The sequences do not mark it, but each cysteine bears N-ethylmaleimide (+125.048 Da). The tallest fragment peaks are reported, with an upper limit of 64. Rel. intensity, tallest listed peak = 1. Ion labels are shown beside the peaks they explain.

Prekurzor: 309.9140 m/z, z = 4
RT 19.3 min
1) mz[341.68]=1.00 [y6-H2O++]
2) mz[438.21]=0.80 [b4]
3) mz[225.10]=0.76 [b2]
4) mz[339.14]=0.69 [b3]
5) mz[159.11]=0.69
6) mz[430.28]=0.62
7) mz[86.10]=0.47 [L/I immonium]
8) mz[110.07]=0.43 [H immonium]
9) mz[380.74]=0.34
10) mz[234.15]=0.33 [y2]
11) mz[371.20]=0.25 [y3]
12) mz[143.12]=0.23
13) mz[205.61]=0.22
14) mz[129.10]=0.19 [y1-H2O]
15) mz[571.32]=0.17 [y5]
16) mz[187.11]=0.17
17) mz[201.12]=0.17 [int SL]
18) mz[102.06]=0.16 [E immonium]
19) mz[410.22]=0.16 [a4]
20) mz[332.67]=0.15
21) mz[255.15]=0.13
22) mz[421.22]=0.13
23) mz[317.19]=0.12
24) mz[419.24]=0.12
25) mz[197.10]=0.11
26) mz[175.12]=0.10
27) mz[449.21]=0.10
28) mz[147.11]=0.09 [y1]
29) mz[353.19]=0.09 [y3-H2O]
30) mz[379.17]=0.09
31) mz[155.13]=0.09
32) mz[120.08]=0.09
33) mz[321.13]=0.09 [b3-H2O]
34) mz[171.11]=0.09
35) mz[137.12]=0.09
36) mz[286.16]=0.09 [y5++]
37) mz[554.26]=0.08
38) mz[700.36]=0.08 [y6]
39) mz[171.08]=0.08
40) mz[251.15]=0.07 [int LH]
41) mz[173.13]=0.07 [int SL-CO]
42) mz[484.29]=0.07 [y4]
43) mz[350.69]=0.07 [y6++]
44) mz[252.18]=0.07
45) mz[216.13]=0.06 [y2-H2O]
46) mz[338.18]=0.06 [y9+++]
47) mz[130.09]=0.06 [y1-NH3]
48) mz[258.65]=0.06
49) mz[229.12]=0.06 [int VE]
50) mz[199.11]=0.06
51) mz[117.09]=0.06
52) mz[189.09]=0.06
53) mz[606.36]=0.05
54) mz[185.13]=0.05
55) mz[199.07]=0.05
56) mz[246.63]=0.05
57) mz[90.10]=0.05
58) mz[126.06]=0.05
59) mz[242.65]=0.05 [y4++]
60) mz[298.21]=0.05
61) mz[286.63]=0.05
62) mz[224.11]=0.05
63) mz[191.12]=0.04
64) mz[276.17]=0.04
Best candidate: SHNVVESLHSK (0.99)
Calculated mass: 1235.6258 Da
Error: +0.8 ppm
Share of listed intensity explained: 59%
Backbone bonds with an ion: 9 of 10
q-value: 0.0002
Observed mass: 1235.627 Da
Residues the ladder does not order: S1-H2

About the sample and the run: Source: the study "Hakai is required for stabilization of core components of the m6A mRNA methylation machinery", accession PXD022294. Source organism: Drosophila melanogaster. Experimental condition: strain: S2R+; material: cells; silac mix: Hakai knockdown (heavy) vs lacZ control knockdown (light), forward. Proteins were cut into peptides with trypsin. Spectra were acquired by HCD fragmentation; the instrument was Q Exactive Plus.